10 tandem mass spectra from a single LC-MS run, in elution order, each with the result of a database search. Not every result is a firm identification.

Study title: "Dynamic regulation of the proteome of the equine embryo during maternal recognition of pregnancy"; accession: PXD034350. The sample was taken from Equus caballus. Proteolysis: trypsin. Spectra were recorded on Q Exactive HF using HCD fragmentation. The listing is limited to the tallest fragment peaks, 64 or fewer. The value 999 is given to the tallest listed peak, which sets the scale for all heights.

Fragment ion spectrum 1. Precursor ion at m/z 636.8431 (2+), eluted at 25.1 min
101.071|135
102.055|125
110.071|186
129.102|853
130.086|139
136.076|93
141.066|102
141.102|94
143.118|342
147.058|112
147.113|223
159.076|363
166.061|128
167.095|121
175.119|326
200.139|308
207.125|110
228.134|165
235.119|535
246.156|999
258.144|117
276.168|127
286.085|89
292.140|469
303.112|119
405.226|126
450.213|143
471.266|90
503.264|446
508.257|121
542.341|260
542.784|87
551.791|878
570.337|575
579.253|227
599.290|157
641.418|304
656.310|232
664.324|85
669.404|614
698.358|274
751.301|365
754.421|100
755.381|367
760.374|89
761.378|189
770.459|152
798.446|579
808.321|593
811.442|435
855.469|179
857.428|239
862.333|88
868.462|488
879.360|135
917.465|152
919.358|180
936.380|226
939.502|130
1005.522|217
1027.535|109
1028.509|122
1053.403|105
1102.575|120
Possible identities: {"GIPHLVTH[Carbamidomethyl]DAR": 0.40, "GIPHLVTHD[Carbamidomethyl]AR": 0.30, "other": 0.30}
Too few site-determining ions to place the modification firmly.
Precursor neutral mass: 1271.672 Da
Peaks accounted for for the first candidate: immonium H (110.071), a_2 (143.118), y_1 (175.119), y_2 (246.156), b_4 (405.226), y_8^2+ (503.264), y_9-18^2+ (542.784), y_9^2+ (551.791), y_5 (656.310), y_6 (755.381), y_7 (868.462), y_8 (1005.522), b_9 (1027.535), y_9 (1102.575)

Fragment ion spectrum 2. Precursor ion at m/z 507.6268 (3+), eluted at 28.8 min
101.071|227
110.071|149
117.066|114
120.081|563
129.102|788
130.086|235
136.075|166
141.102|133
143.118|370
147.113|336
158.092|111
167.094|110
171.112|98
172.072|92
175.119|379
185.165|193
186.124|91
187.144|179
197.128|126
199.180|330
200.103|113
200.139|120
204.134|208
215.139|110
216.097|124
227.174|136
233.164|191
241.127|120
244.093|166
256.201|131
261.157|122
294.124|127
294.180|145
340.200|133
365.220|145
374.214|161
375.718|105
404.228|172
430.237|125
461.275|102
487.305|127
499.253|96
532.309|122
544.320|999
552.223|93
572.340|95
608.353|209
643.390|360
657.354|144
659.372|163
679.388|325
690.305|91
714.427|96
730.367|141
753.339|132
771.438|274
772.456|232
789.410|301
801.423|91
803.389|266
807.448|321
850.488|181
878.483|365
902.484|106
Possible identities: none found
Precursor neutral mass: 1519.859 Da

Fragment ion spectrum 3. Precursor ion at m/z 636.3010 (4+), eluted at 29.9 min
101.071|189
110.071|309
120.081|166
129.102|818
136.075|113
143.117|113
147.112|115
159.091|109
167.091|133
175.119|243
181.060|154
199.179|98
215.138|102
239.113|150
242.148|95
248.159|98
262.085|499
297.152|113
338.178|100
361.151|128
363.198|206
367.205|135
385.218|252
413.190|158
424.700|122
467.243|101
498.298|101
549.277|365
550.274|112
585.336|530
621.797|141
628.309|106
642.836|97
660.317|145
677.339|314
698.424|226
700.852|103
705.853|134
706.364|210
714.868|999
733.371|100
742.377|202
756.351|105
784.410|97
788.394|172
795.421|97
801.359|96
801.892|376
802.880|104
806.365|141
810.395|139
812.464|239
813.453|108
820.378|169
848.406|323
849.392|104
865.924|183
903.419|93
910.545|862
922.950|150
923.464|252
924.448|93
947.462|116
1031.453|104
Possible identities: {"FQHFATQAIH[Carbamidomethyl]SGQEPEQWTSR": 0.20, "FQHFATQAIHSGQE[Carbamidomethyl]PEQWTSR": 0.10, "other": 0.70}
Too few site-determining ions to place the modification firmly.
Precursor neutral mass: 2541.175 Da
Peaks accounted for for the first candidate: immonium Q (101.071), immonium H (110.071), immonium F (120.081), immonium W (159.091), y_1 (175.119), y_3 (363.198), b_3 (413.190), y_4 (549.277), y_5-17 (660.317), y_5 (677.339), y_19^3+ (756.351), y_6 (806.365), b_14^2+ (820.378), y_7 (903.419), y_16-18^2+ (947.462)

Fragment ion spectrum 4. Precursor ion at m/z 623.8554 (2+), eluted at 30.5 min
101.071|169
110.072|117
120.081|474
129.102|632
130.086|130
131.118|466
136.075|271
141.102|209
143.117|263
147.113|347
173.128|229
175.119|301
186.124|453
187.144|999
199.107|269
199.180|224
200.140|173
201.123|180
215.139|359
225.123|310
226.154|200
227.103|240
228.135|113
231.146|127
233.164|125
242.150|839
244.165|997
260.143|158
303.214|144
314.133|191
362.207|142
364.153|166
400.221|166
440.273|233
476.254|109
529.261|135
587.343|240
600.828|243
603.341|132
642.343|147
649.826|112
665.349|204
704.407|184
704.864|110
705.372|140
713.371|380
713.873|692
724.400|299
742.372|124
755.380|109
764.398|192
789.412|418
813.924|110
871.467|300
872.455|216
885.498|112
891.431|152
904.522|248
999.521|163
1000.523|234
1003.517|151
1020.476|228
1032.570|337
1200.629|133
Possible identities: {"TIFLEKVD[Carbamidomethyl]PK": 0.15, "TIFLE[Carbamidomethyl]KVDPK": 0.15, "TIFLEK[Carbamidomethyl]VDPK": 0.05, "other": 0.65}
Too few site-determining ions to place the modification firmly.
Precursor neutral mass: 1245.696 Da
Peaks accounted for for the first candidate: immonium F (120.081), y_1-18 (129.102), y_1-17 (130.086), y_1 (147.113), a_2 (187.144), b_2 (215.139), y_2-18 (226.154), y_2 (244.165), b_3 (362.207), internal KVD[Carbamidomethyl] (400.221), internal EKVD[Carbamidomethyl] (529.261), y_7 (885.498), y_8 (1032.570)

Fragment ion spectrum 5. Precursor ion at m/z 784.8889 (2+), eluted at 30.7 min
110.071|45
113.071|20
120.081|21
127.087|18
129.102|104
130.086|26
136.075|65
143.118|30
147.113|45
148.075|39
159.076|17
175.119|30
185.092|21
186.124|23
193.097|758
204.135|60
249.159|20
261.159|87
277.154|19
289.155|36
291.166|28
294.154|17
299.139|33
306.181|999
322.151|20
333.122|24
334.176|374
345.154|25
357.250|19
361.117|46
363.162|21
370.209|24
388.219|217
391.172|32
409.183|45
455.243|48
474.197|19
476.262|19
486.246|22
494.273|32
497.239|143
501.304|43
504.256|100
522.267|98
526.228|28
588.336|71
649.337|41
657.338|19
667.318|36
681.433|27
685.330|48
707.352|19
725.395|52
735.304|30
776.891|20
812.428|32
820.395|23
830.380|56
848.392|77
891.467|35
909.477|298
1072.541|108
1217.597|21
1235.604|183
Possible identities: {"[Carbamidomethyl]-YIYYPSHSLPSGK": 0.70, "other": 0.30}
Precursor neutral mass: 1567.763 Da
Peaks accounted for: immonium H (110.071), y_1-18 (129.102), y_1-17 (130.086), immonium Y (136.075), y_1 (147.113), internal PS (185.092), y_2-18 (186.124), a_1 (193.097), y_2 (204.135), internal IY-28 (249.159), internal IY (277.154), y_3 (291.166), a_2 (306.181), internal PSH (322.151), b_2 (334.176), y_4-18 (370.209), y_4 (388.219), internal PSHS (409.183), y_9^2+ (455.243), b_3 (497.239), y_5 (501.304), internal PSHSL (522.267), y_6 (588.336), y_7 (725.395), y_8 (812.428), y_9-18 (891.467), y_9 (909.477), y_10 (1072.541), y_11-18 (1217.597), y_11 (1235.604)

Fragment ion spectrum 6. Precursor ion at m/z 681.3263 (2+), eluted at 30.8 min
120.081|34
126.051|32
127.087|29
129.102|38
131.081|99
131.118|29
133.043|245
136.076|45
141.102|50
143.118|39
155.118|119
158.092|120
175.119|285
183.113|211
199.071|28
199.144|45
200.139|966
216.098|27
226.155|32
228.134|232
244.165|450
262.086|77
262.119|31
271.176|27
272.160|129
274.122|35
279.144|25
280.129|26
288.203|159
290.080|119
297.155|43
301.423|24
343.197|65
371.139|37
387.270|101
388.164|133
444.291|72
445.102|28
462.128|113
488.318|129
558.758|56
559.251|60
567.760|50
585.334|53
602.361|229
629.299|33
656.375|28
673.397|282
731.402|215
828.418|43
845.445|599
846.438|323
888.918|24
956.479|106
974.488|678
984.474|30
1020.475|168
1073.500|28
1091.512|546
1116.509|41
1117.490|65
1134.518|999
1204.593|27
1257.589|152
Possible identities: {"NLC[Carbamidomethyl]ED[Carbamidomethyl]ANTVLR": 0.75, "other": 0.25}
Precursor neutral mass: 1360.638 Da
Peaks accounted for: immonium C(cam) (133.043), y_1-17 (158.092), y_1 (175.119), a_2 (200.139), internal NT (216.098), b_2 (228.134), internal C[Carbamidomethyl]E-28 (262.086), y_2-17 (271.176), internal LC[Carbamidomethyl] (274.122), y_2 (288.203), internal C[Carbamidomethyl]E (290.080), b_3-17 (371.139), y_3 (387.270), b_3 (388.164), internal C[Carbamidomethyl]ED[Carbamidomethyl] (462.128), y_4 (488.318), y_9-18^2+ (558.758), y_9-17^2+ (559.251), y_9^2+ (567.760), y_5-17 (585.334), y_5 (602.361), y_6-17 (656.375), y_6 (673.397), y_7-17 (828.418), y_7 (845.445), y_8-18 (956.479), y_8 (974.488), y_9-18 (1116.509), y_9-17 (1117.490), y_9 (1134.518)

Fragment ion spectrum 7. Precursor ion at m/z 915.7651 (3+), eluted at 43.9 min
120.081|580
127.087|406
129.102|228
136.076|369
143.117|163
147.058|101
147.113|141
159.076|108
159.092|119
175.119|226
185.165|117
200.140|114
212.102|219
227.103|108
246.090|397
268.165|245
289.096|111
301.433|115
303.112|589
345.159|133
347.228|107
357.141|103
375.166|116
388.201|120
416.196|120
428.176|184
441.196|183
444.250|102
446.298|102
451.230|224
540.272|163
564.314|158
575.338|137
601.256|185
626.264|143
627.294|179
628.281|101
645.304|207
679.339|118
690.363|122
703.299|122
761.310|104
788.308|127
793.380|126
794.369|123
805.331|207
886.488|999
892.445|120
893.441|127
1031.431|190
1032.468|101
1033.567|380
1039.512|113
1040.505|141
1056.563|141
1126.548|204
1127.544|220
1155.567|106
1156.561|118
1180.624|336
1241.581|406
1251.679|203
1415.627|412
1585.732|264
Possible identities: none found
Precursor neutral mass: 2744.273 Da

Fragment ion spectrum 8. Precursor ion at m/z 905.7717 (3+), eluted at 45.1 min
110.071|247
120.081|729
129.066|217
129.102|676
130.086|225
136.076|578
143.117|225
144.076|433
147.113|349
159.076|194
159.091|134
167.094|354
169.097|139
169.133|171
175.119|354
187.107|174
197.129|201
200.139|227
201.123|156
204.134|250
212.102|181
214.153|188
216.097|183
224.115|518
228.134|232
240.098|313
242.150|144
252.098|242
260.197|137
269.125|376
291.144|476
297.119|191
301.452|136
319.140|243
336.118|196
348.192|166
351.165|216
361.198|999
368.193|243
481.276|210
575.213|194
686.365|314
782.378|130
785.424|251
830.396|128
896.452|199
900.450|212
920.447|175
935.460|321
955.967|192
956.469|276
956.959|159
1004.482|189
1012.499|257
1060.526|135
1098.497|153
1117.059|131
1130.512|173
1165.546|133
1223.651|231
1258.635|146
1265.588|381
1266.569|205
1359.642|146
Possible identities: {"EQGYDVIAYLANIGQKEDFE[Carbamidomethyl]EAR": 0.10, "EQGYDVIAYLANIGQKEDFEE[Carbamidomethyl]AR": 0.10, "EQGYDVIAYLANIGQKED[Carbamidomethyl]FEEAR": 0.10, "EQGYDVIAYLANIGQKE[Carbamidomethyl]DFEEAR": 0.05, "other": 0.65}
Too few site-determining ions to place the modification firmly.
Precursor neutral mass: 2714.293 Da
Peaks accounted for for the first candidate: immonium F (120.081), immonium Y (136.076), y_1 (175.119), b_2-18 (240.098), b_3-18 (297.119), internal GYD (336.118), internal IAY (348.192), b_5-18 (575.213), y_13^2+ (782.378), y_14-17^2+ (830.396), y_15^2+ (920.447), y_16^2+ (955.967), y_16^2+ isotope (956.469), b_18^2+ (1004.482), y_17^2+ (1012.499), y_10 (1265.588)

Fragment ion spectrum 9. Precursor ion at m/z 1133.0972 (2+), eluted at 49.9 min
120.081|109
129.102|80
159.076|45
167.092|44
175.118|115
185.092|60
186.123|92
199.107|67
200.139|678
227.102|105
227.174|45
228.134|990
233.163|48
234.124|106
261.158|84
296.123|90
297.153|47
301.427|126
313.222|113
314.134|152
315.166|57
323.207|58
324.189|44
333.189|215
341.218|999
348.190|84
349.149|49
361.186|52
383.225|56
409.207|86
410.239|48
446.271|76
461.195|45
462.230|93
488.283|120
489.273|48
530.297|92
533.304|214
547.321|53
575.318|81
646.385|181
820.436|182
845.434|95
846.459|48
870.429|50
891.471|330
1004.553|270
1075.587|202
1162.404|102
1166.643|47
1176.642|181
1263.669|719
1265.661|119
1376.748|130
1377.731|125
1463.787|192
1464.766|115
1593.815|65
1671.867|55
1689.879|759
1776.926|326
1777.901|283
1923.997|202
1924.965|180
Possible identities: {"NLIFSPESIS[Formyl]TALAM[Oxidation]LSLGTR": 0.45, "NLIFSPESIST[Formyl]ALAM[Oxidation]LSLGTR": 0.40, "other": 0.15}
Too few site-determining ions to place the modification firmly.
Precursor neutral mass: 2264.180 Da
Peaks accounted for for the first candidate: immonium F (120.081), internal GT (159.076), y_1 (175.118), internal SP (185.092), internal PE-28 (199.107), a_2 (200.139), internal PE (227.102), internal LI (227.174), b_2 (228.134), internal IF-28 (233.163), internal IF (261.158), internal SPE-18 (296.123), a_3 (313.222), internal SPE (314.134), b_3-18 (323.207), b_3-17 (324.189), y_3 (333.189), b_3 (341.218), internal IFS (348.190), y_4 (446.271), b_4 (488.283), y_5 (533.304), a_5 (547.321), b_5 (575.318), y_6 (646.385), y_8-18 (846.459), b_8-18 (870.429), y_13 (1377.731), y_14 (1464.766), y_15 (1593.815), y_17 (1777.901), y_18 (1924.965)

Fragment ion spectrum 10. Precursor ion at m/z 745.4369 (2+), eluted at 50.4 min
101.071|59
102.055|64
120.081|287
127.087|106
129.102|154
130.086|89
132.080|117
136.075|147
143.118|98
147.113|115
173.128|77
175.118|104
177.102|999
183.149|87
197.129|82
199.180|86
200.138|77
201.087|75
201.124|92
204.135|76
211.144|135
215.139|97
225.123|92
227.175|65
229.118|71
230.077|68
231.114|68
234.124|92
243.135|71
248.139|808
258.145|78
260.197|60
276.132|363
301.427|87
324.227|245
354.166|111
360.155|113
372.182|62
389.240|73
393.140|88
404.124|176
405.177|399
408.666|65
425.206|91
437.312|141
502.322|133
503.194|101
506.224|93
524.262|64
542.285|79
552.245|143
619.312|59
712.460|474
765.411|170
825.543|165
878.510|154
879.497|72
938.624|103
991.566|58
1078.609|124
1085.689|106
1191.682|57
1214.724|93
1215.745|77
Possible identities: {"[Carbamidomethyl]-FAEFLLPLLIEK": 0.70, "other": 0.30}
Precursor neutral mass: 1488.859 Da
Peaks accounted for: immonium E (102.055), immonium F (120.081), y_1-18 (129.102), y_1-17 (130.086), y_1 (147.113), a_1 (177.102), internal LP-28 (183.149), internal LL-28 (199.180), internal AE (201.087), internal LP (211.144), internal IE-28 (215.139), internal IE-18 (225.123), internal LL (227.175), internal IE (243.135), a_2 (248.139), y_2-18 (258.145), b_2 (276.132), internal LLP (324.227), y_3 (389.240), b_3 (405.177), internal LLPL (437.312), y_4 (502.322), b_4 (552.245), y_6 (712.460), y_7 (825.543), y_8 (938.624), y_9 (1085.689), b_10 (1214.724)